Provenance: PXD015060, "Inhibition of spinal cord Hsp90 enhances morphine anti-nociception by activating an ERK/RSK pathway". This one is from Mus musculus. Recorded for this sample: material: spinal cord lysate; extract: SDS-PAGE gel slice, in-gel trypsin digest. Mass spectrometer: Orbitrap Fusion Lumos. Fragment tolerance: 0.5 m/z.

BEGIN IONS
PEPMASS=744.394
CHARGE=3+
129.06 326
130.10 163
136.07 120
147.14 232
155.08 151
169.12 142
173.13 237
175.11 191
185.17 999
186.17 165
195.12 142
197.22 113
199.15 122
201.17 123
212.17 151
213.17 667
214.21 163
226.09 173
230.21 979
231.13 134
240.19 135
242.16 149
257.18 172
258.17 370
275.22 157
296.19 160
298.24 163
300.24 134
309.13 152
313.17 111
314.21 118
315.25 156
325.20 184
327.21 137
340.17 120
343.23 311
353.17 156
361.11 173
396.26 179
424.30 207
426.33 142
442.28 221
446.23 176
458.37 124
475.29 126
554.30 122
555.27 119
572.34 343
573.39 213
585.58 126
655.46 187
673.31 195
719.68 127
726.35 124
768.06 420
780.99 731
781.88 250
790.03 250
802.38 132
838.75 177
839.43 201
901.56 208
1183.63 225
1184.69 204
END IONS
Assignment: VITQIPGATS[Phospho]PGKVETPSLQK, 85%; alternatively VITQIPGAT[Phospho]SPGKVETPSLQK, 15%
Positional isomers that this scan does not fully resolve.
Formula: C95H164N25O34P
Explained intensity: 38%
Bond coverage: 12 of 20
Organism: Mus musculus
Measured neutral mass: 2230.160 Da
Assigned peaks (first sequence): 185.17 a2; 213.17 b2; 258.17 y2-NH3; 572.34 y5; 129.06 y1-H2O; 147.14 y1; 1183.63 y11; 442.28 b4; 901.56 y8; 424.30 b4-H2O; 1184.69 y11 isotope; 673.31 y6; 257.18 y2-H2O; 296.19 b3-H2O; 275.22 y2; 802.38 y7; 475.29 y4; 726.35 y13 2+; 554.30 y5-H2O; 314.21 b3